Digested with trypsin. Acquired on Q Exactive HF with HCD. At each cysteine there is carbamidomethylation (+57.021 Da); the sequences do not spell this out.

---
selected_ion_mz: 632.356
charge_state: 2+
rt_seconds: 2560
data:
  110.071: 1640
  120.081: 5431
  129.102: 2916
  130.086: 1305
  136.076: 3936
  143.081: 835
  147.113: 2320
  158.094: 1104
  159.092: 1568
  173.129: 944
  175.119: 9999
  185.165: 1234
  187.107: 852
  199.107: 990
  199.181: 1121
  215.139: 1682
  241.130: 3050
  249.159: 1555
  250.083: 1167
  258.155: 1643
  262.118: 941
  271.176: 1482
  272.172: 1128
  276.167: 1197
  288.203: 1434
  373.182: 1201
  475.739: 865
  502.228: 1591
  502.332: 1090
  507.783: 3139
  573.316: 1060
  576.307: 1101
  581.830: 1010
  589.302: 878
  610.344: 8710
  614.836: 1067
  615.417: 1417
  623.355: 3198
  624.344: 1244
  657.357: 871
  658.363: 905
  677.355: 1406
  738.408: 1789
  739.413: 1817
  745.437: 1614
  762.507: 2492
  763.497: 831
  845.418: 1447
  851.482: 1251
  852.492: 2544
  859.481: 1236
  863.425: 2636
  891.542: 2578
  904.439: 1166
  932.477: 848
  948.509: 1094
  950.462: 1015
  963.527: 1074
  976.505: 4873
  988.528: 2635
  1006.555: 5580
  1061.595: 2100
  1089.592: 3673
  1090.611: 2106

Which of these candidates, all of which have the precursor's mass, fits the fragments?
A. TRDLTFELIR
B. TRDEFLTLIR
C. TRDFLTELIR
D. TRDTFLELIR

B fits best. b and y ion matches: 10 for A, 12 for B, 10 for C and 10 for D.

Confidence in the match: confident
Peak annotations:
  175.119 y1
  1006.555 y8
  120.081 Imm-F
  976.505 b8
  1089.592 b9
  623.355 p-H2O(2+)
  241.130 b2-NH3
  863.425 b7
  1061.595 a9
  215.139 internal-LT
  258.155 b2
  502.228 b4
  271.176 y2-NH3
  845.418 b7-H2O
  288.203 y2
  615.417 y5
  373.182 b3
  158.094 y1-NH3
  948.509 a8
  502.332 y4
  573.316 y9-NH3(2+)
  581.830 y9(2+)